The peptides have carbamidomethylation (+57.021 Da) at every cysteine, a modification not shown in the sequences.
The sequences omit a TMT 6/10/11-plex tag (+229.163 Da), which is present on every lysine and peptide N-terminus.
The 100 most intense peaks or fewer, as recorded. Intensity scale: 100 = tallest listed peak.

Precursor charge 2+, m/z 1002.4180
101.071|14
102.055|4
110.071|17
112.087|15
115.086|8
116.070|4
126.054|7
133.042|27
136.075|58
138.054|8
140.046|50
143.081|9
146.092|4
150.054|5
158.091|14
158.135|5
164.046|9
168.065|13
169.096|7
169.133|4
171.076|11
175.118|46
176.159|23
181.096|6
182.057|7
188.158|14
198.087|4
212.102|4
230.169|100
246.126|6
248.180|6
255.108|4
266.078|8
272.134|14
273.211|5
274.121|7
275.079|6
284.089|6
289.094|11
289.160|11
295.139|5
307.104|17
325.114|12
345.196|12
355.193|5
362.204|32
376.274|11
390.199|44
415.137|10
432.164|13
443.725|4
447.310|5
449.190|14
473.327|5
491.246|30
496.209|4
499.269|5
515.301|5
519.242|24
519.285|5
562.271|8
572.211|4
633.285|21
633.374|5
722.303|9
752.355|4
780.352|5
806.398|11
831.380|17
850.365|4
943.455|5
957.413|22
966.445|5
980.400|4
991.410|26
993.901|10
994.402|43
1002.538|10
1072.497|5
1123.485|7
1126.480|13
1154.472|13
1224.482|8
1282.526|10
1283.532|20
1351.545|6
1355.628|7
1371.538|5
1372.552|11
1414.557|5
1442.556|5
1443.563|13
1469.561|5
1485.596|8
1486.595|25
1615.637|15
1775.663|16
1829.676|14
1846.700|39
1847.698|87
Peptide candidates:
  CENFN(-17.03)GGYQCICNR [more likely than not]
Precursor neutral mass: 2002.821 Da
Assigned peaks:
101.071  imm(Q)
102.055  imm(E)
112.087  imm(R-NH3)
133.042  imm(C(cam))
136.075  imm(Y)
158.091  y1-NH3+
175.118  y1+
230.169  cleaved tag
272.134  y2-NH3+
289.160  y2+
362.204  a1+
390.199  b1+
432.164  y3-NH3+
449.190  y3+
491.246  a2+
519.242  b2+
562.271  y4+
633.285  b3+
722.303  y5+
752.355  a4+
780.352  b4+
850.365  y6+
991.410  b7+
993.901  parent-NH3++
1126.480  a8+
1154.472  b8+
1224.482  y10+
1282.526  b9+
1371.538  y11+
1414.557  a10+
1442.556  b10+
1485.596  y12+

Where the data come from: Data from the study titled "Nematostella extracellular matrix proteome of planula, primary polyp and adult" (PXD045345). Sample species: Nematostella vectensis. Sample conditions: material: decellularized mesoglea (extracellular matrix). Cleaved with trypsin. The spectra were recorded on Q Exactive.